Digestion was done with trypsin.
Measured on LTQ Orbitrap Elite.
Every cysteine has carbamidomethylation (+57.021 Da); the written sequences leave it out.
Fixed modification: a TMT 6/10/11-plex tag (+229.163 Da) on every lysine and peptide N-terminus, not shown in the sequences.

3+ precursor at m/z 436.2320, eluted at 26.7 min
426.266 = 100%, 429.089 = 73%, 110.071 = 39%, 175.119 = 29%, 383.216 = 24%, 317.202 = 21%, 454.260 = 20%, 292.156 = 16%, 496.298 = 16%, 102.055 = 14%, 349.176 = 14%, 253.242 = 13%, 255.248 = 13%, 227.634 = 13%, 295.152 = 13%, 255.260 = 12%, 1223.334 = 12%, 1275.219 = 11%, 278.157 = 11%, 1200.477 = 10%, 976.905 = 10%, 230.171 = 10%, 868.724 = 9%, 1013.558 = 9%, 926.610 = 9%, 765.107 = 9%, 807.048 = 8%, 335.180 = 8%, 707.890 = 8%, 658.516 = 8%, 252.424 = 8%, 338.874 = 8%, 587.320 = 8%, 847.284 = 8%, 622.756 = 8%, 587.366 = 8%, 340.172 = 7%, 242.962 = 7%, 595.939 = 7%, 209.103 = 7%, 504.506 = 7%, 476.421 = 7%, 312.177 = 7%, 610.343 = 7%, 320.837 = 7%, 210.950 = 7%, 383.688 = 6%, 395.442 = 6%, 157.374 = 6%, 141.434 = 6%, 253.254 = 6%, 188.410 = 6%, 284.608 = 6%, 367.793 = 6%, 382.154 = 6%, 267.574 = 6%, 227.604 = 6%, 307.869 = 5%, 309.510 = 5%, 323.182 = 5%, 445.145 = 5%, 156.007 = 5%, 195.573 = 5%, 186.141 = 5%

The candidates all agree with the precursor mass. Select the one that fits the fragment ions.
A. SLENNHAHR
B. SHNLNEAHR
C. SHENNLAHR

Choice C (SHENNLAHR). Count the b and y ions that match: 4 for A, 6 for B and 10 for C.

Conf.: high
Peak identities: {"Imm-E": 102.055, "Imm-H": 110.071, "y1": 175.119, "internal-AH": 209.103, "b2²⁺": 227.634, "tag ion": 230.171, "b3²⁺": 292.156, "y2-NH3": 295.152, "y2": 312.177, "b1": 317.202, "b4-H2O²⁺": 340.172, "b4²⁺": 349.176, "y3": 383.216, "a2": 426.266, "b2": 454.260, "y4": 496.298, "y5": 610.343}